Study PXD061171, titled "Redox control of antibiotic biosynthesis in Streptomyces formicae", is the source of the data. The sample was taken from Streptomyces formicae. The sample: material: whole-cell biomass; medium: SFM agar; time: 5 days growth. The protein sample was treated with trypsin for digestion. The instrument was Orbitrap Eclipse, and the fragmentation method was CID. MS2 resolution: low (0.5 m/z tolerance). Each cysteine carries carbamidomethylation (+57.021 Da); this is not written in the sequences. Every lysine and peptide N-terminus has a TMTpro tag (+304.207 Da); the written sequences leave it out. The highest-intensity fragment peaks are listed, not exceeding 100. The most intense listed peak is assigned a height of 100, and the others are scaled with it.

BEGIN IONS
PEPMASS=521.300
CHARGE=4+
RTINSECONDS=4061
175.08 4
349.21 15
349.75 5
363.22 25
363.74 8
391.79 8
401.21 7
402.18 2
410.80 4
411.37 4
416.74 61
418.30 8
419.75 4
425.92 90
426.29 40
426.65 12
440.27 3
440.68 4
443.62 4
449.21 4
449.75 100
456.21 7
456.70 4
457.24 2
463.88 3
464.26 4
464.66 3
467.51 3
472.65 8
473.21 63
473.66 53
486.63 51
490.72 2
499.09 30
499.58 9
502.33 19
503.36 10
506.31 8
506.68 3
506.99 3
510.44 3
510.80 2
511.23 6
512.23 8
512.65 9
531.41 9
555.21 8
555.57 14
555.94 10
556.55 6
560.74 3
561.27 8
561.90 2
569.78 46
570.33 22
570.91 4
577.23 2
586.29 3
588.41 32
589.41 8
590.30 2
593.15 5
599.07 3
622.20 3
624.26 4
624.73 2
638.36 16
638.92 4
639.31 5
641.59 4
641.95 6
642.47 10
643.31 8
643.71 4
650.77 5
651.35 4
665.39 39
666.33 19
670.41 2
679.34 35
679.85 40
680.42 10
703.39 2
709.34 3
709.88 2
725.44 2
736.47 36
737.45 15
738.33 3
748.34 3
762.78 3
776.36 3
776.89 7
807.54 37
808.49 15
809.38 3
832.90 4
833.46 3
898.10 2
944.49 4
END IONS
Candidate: LLGHGEQVHAAYTLIR
How sure: secure, 99%
Modified residues: only the fixed ones
Chemical formula: C88[13C]7H153N25[15N]2O25
Cleavages seen: 12 of 15
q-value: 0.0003
Source protein: DUF1696 domain-containing protein (KY5_4183c, A0A291QBW7)
Species: Streptomyces formicae
Observed mass: 2081.171 Da
Order not fixed by the main ion series: E6-V8
Labelled peaks:
449.75 b10(3+)
425.92 b9(3+)
473.66 b11(3+)
569.78 b8(2+)
679.85 y12(2+)
665.39 y5
807.54 y7
736.47 y6
588.41 b3
499.09 y13(3+)
363.22 b4(2+)
666.33 y5 13C
502.33 y4
638.36 b9(2+)
808.49 y7 13C
737.45 y6 13C
531.41 b2
391.79 b5(2+)
589.41 b3 13C
418.30 b1
401.21 y3
944.49 y8
175.08 y1
725.44 b4
402.18 y3 13C